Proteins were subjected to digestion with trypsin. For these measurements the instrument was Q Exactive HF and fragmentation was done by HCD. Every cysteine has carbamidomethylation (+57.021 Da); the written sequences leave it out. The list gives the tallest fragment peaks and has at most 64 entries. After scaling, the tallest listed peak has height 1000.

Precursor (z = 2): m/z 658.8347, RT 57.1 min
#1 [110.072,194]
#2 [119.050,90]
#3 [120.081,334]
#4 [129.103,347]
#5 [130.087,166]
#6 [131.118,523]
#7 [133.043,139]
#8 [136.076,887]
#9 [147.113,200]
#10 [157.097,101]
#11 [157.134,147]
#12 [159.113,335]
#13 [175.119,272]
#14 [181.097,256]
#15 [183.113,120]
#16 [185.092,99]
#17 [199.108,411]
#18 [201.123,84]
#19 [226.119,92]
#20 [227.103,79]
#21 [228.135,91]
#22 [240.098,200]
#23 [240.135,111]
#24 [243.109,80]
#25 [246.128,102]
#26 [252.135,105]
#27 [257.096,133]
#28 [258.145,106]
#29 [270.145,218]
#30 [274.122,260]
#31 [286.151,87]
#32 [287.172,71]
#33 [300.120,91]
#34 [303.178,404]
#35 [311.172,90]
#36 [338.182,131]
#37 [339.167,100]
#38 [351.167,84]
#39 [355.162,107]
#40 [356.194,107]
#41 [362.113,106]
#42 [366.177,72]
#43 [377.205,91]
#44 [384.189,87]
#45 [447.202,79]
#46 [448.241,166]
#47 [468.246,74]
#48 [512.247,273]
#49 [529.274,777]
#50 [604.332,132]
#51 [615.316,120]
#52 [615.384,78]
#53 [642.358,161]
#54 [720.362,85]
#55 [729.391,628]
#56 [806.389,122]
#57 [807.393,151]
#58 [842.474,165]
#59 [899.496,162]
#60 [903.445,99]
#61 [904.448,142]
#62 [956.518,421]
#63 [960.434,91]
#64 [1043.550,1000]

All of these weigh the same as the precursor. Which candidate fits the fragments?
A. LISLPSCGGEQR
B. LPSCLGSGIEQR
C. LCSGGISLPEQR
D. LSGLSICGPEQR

It is C, LCSGGISLPEQR.

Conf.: 0.99
Peak annotations: immonium C(cam) = 133.04; y1 = 175.12; internal-GGI = 228.14; internal-GIS-H2O = 240.14; a2 = 246.13; internal-GIS = 258.15; b2 = 274.12; y2-NH3 = 286.15; y2 = 303.18; internal-PEQ = 355.16; y6-H2O^2 = 356.19; internal-CSGG = 362.11; internal-LPEQ = 468.25; y4-NH3 = 512.25; y4 = 529.27; y5 = 642.36; y6 = 729.39; y7 = 842.47; y8 = 899.50; y9 = 956.52; y10 = 1043.55